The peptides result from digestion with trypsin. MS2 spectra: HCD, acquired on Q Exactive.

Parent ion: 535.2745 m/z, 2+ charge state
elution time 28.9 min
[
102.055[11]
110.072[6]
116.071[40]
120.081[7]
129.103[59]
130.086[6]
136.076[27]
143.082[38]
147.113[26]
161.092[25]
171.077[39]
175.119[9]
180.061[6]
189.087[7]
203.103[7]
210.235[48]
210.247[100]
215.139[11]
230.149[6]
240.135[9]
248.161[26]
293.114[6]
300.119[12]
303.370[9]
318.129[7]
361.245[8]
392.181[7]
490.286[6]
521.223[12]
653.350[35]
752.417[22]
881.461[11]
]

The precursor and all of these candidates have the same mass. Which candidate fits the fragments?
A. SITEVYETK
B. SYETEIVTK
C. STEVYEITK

The answer is STEVYEITK, option C.

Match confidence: high
Identified fragments:
m/z 147.113: y1 +K
m/z 248.161: y2 +T
m/z 361.245: y3 +I
m/z 490.286: y4 +E
m/z 653.350: y5 +Y
m/z 752.417: y6 +V
m/z 881.461: y7 +E
m/z 189.087: b2 +ST
m/z 318.129: b3 +E
m/z 129.103: y1-H2O
m/z 130.086: y1-NH3
m/z 230.149: y2-H2O
m/z 171.077: b2-H2O
m/z 300.119: b3-H2O
m/z 161.092: a2
m/z 215.139: int IT
m/z 293.114: int YE
m/z 392.181: int EVY
m/z 521.223: int EVYE
m/z 102.055: imm E
m/z 136.076: imm Y